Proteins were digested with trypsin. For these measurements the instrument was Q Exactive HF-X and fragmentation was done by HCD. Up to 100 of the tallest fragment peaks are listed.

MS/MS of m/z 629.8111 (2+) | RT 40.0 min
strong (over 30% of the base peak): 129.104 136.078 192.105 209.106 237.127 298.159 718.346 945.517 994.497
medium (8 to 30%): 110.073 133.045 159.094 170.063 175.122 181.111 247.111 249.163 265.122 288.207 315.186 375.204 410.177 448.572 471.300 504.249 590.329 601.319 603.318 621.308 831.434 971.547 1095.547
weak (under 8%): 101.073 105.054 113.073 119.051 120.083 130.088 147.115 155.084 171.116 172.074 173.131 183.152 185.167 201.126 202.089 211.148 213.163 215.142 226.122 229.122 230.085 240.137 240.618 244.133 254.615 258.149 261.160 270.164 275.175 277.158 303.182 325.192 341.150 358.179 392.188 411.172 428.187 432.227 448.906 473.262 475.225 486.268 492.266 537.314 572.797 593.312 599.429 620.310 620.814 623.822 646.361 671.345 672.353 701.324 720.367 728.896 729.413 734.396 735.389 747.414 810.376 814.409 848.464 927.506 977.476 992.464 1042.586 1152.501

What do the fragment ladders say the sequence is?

The precursor appears at m/z 629.8111 with charge 2+; its neutral mass is 1257.608 Da.

The y-ion series, read from the C-terminus, with a start of 19.018 (water plus a proton):
y1 147.115: +128.097 = K
y2 261.160: +114.045 = N
y3 375.204: +114.044 = N
y4 504.249: +129.045 = E
y5 603.318: +99.069 = V
y6 718.346: +115.028 = D
y7 831.434: +113.088 = L/I
y8 994.497: +163.063 = Y
y9 1095.547: +101.050 = T
Subtracting the last y ion from MH+: 163.07 = Y

b ladder from the N-terminus, baseline proton = 1.007:
b2 265.122: +264.115 = a mass that would fit T + Y
b3 428.187: +163.065 = Y

The sequence assigned to this spectrum is YTYLDVENNK, and its computed mass is 1257.588 Da. The mass differences alone cannot distinguish L from I.

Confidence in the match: almost certain, 99%
Annotation: y1 (147.115) | y2 (261.160) | y3 (375.204) | y4 (504.249) | y5 (603.318) | y6 (718.346) | y7 (831.434) | y8 (994.497) | y9 (1095.547) | b2 (265.122) | b3 (428.187) | y1-H2O (129.104) | y1-NH3 (130.088) | y2-NH3 (244.133) | y3-NH3 (358.179) | y6-NH3 (701.324) | y7-NH3 (814.409) | y8-NH3 (977.476) | b2-H2O (247.111) | b3-H2O (410.177) | a2 (237.127) | internal YLD (392.188) | immonium Y (136.078)